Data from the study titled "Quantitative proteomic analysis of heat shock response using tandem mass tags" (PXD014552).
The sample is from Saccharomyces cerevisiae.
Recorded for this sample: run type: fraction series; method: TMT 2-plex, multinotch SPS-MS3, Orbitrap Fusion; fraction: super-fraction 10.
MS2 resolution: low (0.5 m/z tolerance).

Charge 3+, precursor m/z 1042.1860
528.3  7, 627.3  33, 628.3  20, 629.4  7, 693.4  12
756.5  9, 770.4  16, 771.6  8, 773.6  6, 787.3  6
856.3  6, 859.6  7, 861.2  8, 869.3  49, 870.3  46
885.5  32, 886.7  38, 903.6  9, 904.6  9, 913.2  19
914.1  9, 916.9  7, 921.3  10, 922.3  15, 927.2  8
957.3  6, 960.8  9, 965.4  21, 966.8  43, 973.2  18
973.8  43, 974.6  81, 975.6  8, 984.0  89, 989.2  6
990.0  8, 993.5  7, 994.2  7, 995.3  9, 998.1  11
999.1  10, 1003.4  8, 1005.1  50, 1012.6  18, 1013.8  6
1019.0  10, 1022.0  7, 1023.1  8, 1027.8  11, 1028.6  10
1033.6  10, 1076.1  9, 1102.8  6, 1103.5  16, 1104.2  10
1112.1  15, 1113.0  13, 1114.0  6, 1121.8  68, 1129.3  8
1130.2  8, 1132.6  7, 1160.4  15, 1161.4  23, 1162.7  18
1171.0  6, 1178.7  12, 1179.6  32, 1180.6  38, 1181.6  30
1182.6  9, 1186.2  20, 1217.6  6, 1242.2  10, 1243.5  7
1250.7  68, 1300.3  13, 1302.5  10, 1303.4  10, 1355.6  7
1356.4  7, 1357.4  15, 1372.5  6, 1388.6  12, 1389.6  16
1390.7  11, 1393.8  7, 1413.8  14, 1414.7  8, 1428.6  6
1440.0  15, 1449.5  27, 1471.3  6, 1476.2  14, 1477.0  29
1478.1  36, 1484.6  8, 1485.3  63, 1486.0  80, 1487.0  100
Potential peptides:
1. (tmt)-ALNIEDC(cam)DLDRATNDFYLEPLIER (0.99)
PTMs: a TMT 6/10/11-plex tag on the N-terminus and carbamidomethylation on C7
Elemental formula: C133[13C]4H215N34[15N]O46S
Precursor error: -0.8 ppm
Observed mass: 3123.536 Da
Stretches of unproven order: A1-L2, I4-E5, C7-D8, L9-D10, R11-D15, F16-L18, P20-E23
Peak annotations: b3 at 528.3; y5 at 627.3; y6 at 756.5; b5 at 770.4; b5 iso1 at 771.6; y7 or y14(2+) at 869.3; b6 at 885.5; b15(2+) at 973.8; b8 at 1160.4; y9 at 1179.6; y22(2+) at 1356.4; b10 at 1388.6; b23(2+) at 1476.2